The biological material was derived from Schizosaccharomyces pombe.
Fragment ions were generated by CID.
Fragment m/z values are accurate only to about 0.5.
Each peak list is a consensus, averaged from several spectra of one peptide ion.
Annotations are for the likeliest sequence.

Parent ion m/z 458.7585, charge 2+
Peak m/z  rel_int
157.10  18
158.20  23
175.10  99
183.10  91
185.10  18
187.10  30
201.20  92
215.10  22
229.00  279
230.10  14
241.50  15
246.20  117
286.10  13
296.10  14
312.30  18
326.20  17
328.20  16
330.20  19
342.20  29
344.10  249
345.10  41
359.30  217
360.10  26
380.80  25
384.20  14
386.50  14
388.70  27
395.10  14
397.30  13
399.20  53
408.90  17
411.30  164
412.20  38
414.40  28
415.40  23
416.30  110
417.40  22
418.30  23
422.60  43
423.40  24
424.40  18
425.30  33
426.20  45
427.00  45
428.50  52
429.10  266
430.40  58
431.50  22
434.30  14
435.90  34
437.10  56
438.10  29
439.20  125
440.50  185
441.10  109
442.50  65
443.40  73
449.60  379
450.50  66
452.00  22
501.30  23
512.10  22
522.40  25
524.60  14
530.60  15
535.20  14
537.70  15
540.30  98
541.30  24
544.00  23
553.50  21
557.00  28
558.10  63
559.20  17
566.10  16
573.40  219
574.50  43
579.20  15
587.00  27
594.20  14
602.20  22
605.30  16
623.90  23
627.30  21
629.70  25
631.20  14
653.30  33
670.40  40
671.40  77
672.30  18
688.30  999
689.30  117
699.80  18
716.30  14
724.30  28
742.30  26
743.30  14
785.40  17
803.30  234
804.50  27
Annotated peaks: [(175.10, "y1"), (201.20, "a2"), (229.00, "b2"), (246.20, "y2"), (342.20, "y3-NH3"), (344.10, "b3"), (359.30, "y3"), (360.10, "y3 13C"), (439.20, "b4-H2O"), (449.60, "parent-H2O 2+"), (540.30, "b5-H2O"), (541.30, "b5-H2O 13C"), (558.10, "b5"), (559.20, "b5 13C"), (573.40, "y5"), (574.50, "y5 13C"), (653.30, "b6-H2O"), (670.40, "y6-H2O"), (688.30, "y6"), (689.30, "y6 13C"), (724.30, "b7-H2O"), (742.30, "b7"), (743.30, "b7 13C"), (803.30, "y7")]
Match: IDDITLAR
Assignment confidence: 0.99
Next best: n/a
Modifications: none | Monoisotopic mass: 915.5025 Da | Matched intensity: 56% | Protein match: T-complex protein 1 subunit delta (cct4, P50999) | Taxon: Schizosaccharomyces pombe | Order taken from the database: I4-T5